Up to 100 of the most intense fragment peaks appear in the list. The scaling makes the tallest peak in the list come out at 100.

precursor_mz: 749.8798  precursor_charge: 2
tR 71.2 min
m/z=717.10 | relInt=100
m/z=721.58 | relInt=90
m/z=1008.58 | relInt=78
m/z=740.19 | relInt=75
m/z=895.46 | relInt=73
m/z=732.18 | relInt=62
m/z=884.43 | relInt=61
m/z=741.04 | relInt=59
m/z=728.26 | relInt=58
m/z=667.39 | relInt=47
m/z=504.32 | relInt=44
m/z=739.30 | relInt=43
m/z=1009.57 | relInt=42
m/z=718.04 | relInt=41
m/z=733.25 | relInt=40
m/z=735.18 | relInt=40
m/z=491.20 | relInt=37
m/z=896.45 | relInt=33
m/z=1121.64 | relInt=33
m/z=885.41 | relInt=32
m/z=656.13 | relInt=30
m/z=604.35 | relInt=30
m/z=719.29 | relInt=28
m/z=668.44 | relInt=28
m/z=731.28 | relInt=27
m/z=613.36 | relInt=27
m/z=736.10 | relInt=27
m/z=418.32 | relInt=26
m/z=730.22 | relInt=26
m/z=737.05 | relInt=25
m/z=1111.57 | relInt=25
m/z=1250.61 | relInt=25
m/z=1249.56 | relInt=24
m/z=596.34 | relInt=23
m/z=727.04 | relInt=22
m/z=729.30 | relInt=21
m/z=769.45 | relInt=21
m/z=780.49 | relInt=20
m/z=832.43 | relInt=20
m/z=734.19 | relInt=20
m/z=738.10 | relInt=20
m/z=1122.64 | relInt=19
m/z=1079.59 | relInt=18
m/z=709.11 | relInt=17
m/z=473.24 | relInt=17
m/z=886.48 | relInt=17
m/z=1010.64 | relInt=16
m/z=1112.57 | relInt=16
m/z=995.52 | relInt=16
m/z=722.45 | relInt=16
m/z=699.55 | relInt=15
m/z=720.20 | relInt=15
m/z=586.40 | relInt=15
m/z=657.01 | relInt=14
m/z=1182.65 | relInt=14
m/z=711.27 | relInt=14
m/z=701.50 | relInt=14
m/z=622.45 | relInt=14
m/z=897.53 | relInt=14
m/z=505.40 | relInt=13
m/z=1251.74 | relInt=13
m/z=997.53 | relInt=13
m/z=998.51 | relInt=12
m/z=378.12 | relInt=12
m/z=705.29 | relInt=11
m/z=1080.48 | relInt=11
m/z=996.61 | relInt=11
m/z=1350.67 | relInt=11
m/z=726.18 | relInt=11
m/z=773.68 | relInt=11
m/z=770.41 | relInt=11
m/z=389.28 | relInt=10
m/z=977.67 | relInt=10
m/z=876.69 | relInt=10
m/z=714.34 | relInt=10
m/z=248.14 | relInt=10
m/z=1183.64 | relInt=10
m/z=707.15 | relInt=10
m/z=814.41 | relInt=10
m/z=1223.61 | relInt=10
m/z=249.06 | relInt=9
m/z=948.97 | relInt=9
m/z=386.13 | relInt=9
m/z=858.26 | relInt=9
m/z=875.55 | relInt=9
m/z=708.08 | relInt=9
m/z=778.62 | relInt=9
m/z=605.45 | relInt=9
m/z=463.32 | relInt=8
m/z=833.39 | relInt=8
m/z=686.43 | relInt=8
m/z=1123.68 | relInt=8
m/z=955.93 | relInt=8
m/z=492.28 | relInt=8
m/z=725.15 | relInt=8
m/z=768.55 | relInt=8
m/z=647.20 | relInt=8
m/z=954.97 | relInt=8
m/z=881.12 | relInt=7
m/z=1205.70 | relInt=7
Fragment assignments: 1008.58 -> y8, 895.46 -> y7, 667.39 -> y5, 504.32 -> y4, 1009.57 -> y8 isotope, 491.20 -> b4, 896.45 -> y7 isotope, 1121.64 -> y9, 604.35 -> b5, 1250.61 -> y10, 780.49 -> y6, 832.43 -> b7, 1122.64 -> y9 isotope, 473.24 -> b4-H2O, 995.52 -> b8, 586.40 -> b5-H2O, 505.40 -> y4 isotope, 1251.74 -> y10 isotope, 378.12 -> b3, 996.61 -> b8 isotope, 389.28 -> y3, 814.41 -> b7-H2O, 1223.61 -> b10, 605.45 -> b5 isotope, 463.32 -> a4, 833.39 -> b7 isotope, 492.28 -> b4 isotope, 1205.70 -> b10-H2O
Candidate: M(+15.99)TEIIDLYDLTR (confidence 99%)
Modified residues: oxidation on M1
Formula: C65H107N15O23S
Calculated mass: 1497.7385 Da
Cleavages seen: 9 of 11
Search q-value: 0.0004
From protein: Glucosaminidase domain-containing protein (lytG, R4Z8D7)
Residues: 177-188
Residues whose order the peaks leave open: M1-T2, T11-R12

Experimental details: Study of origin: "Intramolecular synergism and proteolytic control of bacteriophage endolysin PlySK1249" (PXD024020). Species in the dataset: Streptococcus agalactiae FSL S3-026 and Streptococcus dysgalactiae subsp. equisimilis SK1249. Enzyme: trypsin. MS2 resolution: low (0.5 m/z tolerance).